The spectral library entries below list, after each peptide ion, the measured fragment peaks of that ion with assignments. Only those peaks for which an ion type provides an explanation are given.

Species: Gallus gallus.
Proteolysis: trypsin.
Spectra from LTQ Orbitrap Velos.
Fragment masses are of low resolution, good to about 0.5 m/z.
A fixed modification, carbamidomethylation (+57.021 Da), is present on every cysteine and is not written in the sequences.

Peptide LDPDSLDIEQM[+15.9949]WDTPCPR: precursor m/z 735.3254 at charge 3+
529.31 42 y4
594.97 23 y9-H2O++
603.79 30 y9++
623.39 8 b6-H2O
630.25 31 y5
631.32 8 y5 iso1
641.41 50 b6
642.37 18 b6 iso1
745.44 19 y6
746.41 10 y6 iso1
756.46 19 b7
757.54 12 b7 iso1
773.62 30 y12-H2O++
838.57 19 b14++
869.50 56 b8
913.47 10 y7-H2O
931.61 18 y7 or y15-NH3++
979.92 100 y16-H2O++ or y16-NH3++
Confidence: 0.99

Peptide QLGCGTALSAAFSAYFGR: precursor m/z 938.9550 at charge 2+
379.17 13 y3
441.18 4 b4-H2O
542.24 28 y4
543.23 7 y4 iso1
599.34 4 b6-H2O
600.25 7 b6-NH3
613.30 18 y5
614.26 5 y5 iso1
617.29 3 b6
670.36 7 b7-H2O
671.33 12 b7-NH3
672.27 3 b7-NH3 iso1
688.38 3 b7
700.39 50 y6
701.37 12 y6 iso1
783.45 16 b8-H2O
784.41 22 b8-NH3
785.35 5 b8-NH3 iso1
801.42 8 b8
818.52 9 y16++
847.48 52 y7
848.49 19 y7 iso1
870.49 7 b9-H2O
871.40 8 b9-NH3
888.46 5 b9
900.46 5 y8-H2O
918.52 7 y8
919.43 3 y8 iso1
941.52 4 b10-H2O
959.61 4 b10
989.58 47 y9
990.58 18 y9 iso1
1012.60 9 b11-H2O
1013.53 15 b11-NH3
1014.49 4 b11-NH3 iso1
1030.53 7 b11
1031.65 3 b11 iso1
1058.51 3 y10-H2O
1076.61 100 y10
1077.60 50 y10 iso1
1159.62 7 b12-H2O
1160.68 9 b12-NH3
1177.67 7 b12
1178.81 3 b12 iso1
1189.66 52 y11
1190.68 27 y11 iso1
1260.74 29 y12
1261.75 18 y12 iso1
1317.67 4 b14-H2O
1335.69 4 b14
1361.82 6 y13
1362.93 5 y13 iso1
1418.88 18 y14
1419.87 8 y14 iso1
1481.67 5 b15-NH3
1498.85 4 b15
1578.85 4 y15
1635.89 17 y16
1636.90 16 y16 iso1
Confidence: 0.99